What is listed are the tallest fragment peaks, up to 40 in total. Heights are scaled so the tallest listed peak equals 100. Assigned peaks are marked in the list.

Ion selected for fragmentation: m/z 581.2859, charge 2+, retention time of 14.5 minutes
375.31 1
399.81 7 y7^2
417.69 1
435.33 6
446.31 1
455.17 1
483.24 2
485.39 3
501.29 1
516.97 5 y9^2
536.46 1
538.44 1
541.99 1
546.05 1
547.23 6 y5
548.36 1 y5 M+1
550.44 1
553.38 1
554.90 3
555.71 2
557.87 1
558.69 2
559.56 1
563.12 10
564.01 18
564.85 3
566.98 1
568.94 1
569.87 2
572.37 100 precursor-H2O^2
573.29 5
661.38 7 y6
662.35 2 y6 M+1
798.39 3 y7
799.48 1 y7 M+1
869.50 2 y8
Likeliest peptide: EYAHNTAVTR
Chance of being right: 99%
Runners-up: none in contention
Molecular formula: C49H76N16O17; Calculated monoisotopic mass: 1160.5574 Da; Error: -0.2 ppm; Intensity explained: 64%; Measured neutral mass: 1160.557 Da

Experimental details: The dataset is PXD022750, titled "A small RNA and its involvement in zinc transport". The material is from Haloferax volcanii. Conditions of this sample: strain: H66; genotype: wild type; material: cells; extract: cytosolic fraction; medium: Hv-Ca medium with uracil; time: exponential phase (OD650 0.6-0.74). The digest was prepared with trypsin. Instrument = LTQ Orbitrap Velos; fragmentation = CID. Expect fragment mass errors of up to 0.5 m/z.